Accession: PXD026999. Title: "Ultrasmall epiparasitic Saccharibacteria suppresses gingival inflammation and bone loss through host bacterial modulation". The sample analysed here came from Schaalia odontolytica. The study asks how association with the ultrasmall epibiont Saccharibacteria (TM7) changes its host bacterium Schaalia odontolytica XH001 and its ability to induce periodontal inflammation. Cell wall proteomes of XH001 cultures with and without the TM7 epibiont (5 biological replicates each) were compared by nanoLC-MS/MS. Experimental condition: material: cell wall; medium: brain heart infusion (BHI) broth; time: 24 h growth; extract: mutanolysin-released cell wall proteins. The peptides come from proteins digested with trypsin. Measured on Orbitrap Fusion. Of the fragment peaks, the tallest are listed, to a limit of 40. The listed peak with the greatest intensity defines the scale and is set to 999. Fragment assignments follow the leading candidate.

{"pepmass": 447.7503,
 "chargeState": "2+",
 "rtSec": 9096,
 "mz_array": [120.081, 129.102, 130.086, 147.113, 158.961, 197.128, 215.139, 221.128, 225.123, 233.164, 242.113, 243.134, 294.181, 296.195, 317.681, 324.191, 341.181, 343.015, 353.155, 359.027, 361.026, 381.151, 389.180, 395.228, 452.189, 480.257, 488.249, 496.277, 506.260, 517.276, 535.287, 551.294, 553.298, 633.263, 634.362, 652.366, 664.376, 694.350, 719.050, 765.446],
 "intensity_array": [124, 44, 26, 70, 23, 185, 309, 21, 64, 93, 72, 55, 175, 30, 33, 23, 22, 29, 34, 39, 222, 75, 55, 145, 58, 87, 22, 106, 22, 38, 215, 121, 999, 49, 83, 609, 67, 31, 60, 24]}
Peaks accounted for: 147.113 y1, 294.181 y2, 395.228 y3, 496.277 y4, 553.298 y5, 652.366 y6, 765.446 y7, 243.134 b2, 129.102 y1-H2O, 130.086 y1-NH3, 535.287 y5-H2O, 317.681 y6-H2O²⁺, 225.123 b2-H2O, 324.191 b3-H2O, 215.139 a2, 120.081 imm F
Candidate peptides:
  ELVGTTFK 0.99
Calculated mass: 893.4858 Da; Mass error: +0.2 ppm; Explained intensity: 66%; Cleavages seen: 7 of 7; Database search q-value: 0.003; Order taken from the database: none